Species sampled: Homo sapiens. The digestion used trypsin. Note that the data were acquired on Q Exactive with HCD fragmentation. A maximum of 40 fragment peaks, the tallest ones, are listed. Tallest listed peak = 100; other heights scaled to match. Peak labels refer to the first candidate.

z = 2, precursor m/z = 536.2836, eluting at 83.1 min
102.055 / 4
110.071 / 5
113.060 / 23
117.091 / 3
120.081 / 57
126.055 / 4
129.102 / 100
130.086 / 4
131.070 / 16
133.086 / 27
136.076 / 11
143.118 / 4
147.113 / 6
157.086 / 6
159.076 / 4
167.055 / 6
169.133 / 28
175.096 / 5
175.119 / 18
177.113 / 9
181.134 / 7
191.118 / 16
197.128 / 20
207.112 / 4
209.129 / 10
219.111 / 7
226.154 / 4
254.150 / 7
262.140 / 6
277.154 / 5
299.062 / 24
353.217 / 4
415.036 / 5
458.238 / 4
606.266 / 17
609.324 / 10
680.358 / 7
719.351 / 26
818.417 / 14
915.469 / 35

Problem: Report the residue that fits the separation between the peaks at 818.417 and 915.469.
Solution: Delta = 97.052; match: proline (P) (residue mass 97.053).

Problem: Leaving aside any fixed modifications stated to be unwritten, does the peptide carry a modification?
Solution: Yes: carbamidomethylation on the N-terminus and carbamidomethylation on C6.

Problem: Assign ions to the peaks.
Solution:
y1 175.12
y5 606.27
y6 719.35
y7 818.42
y8 915.47
y8++ 458.24
b2 254.15
b3 353.22
a1 129.10
a2 226.15
int. PV-CO 169.13
int. PV 197.13

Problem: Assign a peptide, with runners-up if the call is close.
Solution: [+57.0215]-VPVLGC[+57.0215]VDR, fairly confident, 85%